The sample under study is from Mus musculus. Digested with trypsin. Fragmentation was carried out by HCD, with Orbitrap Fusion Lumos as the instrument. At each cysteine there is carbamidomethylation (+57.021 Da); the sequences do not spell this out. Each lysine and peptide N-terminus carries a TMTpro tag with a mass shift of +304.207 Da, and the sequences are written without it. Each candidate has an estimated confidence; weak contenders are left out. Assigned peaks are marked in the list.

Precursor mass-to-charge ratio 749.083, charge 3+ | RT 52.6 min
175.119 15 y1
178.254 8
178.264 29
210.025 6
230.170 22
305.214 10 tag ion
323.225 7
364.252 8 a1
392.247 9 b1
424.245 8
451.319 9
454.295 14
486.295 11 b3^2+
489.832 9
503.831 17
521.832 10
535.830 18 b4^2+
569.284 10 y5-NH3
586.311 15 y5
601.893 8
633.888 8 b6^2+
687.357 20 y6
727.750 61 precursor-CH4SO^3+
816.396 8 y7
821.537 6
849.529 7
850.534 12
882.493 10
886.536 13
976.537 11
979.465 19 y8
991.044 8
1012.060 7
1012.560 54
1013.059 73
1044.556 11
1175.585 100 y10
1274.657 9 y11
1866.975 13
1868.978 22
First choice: SM(ox)KVPVYETPAGWR (prob. 99%)
Modifications: oxidation on M2
Elemental formula: C90[13C]14H163N21[15N]4O27S
Theoretical neutral mass: 2244.2222 Da
Source protein: Phosphoglucomutase-like protein 5 (Pgm5, Q8BZF8)
Taxon: Mus musculus
Observed mass: 2244.227 Da
Order not fixed by the main ion series: M2-K3, P5-V6, P10-W13